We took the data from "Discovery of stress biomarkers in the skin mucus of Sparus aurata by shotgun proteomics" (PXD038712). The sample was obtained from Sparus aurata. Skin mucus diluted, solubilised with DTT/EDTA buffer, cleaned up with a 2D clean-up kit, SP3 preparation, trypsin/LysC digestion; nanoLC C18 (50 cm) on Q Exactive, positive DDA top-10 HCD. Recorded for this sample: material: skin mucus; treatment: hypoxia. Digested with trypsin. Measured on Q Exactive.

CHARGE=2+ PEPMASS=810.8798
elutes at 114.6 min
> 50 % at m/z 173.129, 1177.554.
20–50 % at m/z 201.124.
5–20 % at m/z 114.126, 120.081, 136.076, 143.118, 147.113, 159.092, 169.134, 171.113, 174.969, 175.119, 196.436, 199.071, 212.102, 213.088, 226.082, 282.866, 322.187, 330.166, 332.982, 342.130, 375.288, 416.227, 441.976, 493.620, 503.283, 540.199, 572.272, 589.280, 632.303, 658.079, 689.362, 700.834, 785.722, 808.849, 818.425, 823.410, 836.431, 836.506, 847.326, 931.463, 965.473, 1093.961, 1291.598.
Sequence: SIENPDEFWGDIAK (high, 99%)
Elemental formula: C73H105N17O25 | Theoretical neutral mass: 1619.7468 Da | Intensity explained: 61% | Bond coverage: 8 of 13 | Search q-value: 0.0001 | Source protein: Propionate--CoA ligase (ACSS2, A0A671Z0X7) | Residues: 37-50 | Stretches of unproven order: S1-I2, P5-D6, G10-A13
Matched peaks:
  120.08 imm(F)
  147.11 y1
  159.09 imm(W)
  173.13 a2
  201.12 b2
  212.10 int NP
  213.09 int PD
  330.17 b3
  342.13 int PDE
  503.28 y5
  589.28 y10++
  689.36 y6
  818.43 y7-H2O
  836.43 y7
  965.47 y8
  1177.55 y10
  1291.60 y11